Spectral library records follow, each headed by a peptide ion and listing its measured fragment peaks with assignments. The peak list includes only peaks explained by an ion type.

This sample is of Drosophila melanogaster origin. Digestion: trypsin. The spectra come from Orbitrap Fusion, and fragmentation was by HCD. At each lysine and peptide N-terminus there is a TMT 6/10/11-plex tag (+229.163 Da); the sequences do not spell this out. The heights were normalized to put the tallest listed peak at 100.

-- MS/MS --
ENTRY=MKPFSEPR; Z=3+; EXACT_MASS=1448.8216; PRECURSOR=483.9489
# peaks
158.093/7 [y1-NH3+]
175.119/35 [y1+]
230.170/51 [tag ion]
254.161/4 [y2-H2O+]
255.145/21 [y2-NH3+]
272.172/100 [y2+]
333.216/7 [a1+]
359.738/17 [b2++]
361.211/10 [b1+]
481.798/11 [b4++]
525.315/18 [b5++]
545.316/4 [y7++]
589.836/22 [b6++]
732.368/17 [y6+]
945.557/11 [b4-NH3+]
Posterior probability: 0.99

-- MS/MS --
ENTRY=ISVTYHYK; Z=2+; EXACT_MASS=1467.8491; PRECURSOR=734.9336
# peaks
230.170/100 [tag ion]
273.134/3 [int. YH-CO]
301.129/5 [int. YH]
315.259/18 [a1+]
343.254/18 [b1+]
376.275/29 [y1+]
402.177/3 [int. TYH]
402.291/3 [a2+]
412.275/3 [b2-H2O+]
430.286/24 [b2+]
501.359/8 [a3+]
511.344/3 [b3-H2O+]
529.354/14 [b3+]
539.339/38 [y2+]
602.407/2 [a4+]
612.392/6 [b4-H2O+]
630.402/26 [b4+]
676.398/28 [y3+]
725.927/2 [precursor-H2O++]
765.470/7 [a5+]
775.455/8 [b5-H2O+]
793.466/19 [b5+]
839.461/11 [y4+]
902.529/7 [a6+]
930.525/14 [b6+]
940.509/13 [y5+]
1039.577/4 [y6+]
1093.587/4 [b7+]
1126.609/15 [y7+]
Posterior probability: 0.99

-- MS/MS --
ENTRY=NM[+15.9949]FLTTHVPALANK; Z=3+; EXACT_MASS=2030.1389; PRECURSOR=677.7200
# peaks
120.081/6 [imm F]
230.170/69 [tag ion]
282.181/7 [int. PAL]
376.275/37 [y1+]
490.318/33 [y2+]
491.248/8 [b2+]
561.355/37 [y3+]
574.319/7 [b3-CH4SO+]
638.316/15 [b3+]
674.439/21 [y4+]
687.402/11 [b4-CH4SO+]
745.476/14 [y5+]
751.401/16 [b4+]
788.450/11 [b5-CH4SO+]
834.437/6 [b5-H2O+]
842.529/100 [y6+]
852.448/18 [b5+]
889.498/20 [b6-CH4SO+]
935.486/27 [b6-H2O+]
953.496/39 [b6+]
1090.554/6 [b7+]
Posterior probability: 0.99

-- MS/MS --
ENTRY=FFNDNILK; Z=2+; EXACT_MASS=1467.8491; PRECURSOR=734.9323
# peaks
120.081/5 [imm F]
230.077/3 [int. ND]
230.170/100 [tag ion]
344.120/2 [int. NDN]
349.243/23 [a1+]
376.276/52 [y1+]
377.145/2 [int. FND]
377.238/41 [b1+]
489.360/36 [y2+]
491.188/3 [int. FNDN]
496.312/8 [a2+]
524.307/16 [b2+]
602.444/10 [y3+]
610.355/4 [a3+]
638.349/11 [b3+]
699.460/3 [y4-NH3+]
716.487/30 [y4+]
725.927/2 [precursor-H2O++]
726.419/11 [precursor-NH3++]
753.377/49 [b4+]
831.514/8 [y5+]
839.425/4 [a5+]
850.393/3 [b5-NH3+]
867.420/39 [b5+]
945.557/10 [y6+]
952.510/13 [a6+]
980.505/19 [b6+]
1092.625/13 [y7+]
1093.587/8 [b7+]
Posterior probability: 0.99

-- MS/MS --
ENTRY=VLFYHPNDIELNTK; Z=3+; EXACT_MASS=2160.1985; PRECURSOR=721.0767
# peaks
120.081/4 [imm F]
136.076/10 [imm Y]
184.108/4 [int. PN-CO]
212.103/17 [int. PN]
230.077/5 [int. ND]
230.170/54 [tag ion]
235.119/4 [int. HP]
301.243/13 [a1+]
327.129/70 [int. PND]
329.238/29 [b1+]
343.161/4 [int. NDI]
376.275/34 [y1+]
414.327/4 [a2+]
440.213/9 [int. PNDI]
442.322/45 [b2+]
445.260/8 [b5++]
459.312/3 [y2-H2O+]
477.323/29 [y2+]
550.807/6 [b7++]
561.396/13 [a3+]
569.256/9 [int. PNDIE]
573.356/3 [y3-H2O+]
574.339/7 [y3-NH3+]
589.391/100 [b3+]
591.366/49 [y3+]
599.808/3 [b8-NH3++]
608.321/28 [b8++]
608.822/34 [b8++ isotope]
664.863/3 [b9++]
665.364/5 [b9++ isotope]
687.420/3 [y4-NH3+]
704.450/40 [y4+]
724.459/26 [a4+]
729.384/4 [b10++]
752.454/96 [b4+]
815.482/9 [y5-H2O+]
833.493/40 [y5+]
861.518/22 [a5+]
889.513/33 [b5+]
946.576/12 [y6+]
1061.603/10 [y7+]
1158.620/3 [y8-NH3+]
1175.646/7 [y8+]
1176.650/7 [y8+ isotope]
1272.698/9 [y9+]
1273.701/10 [y9+ isotope]
Posterior probability: 0.99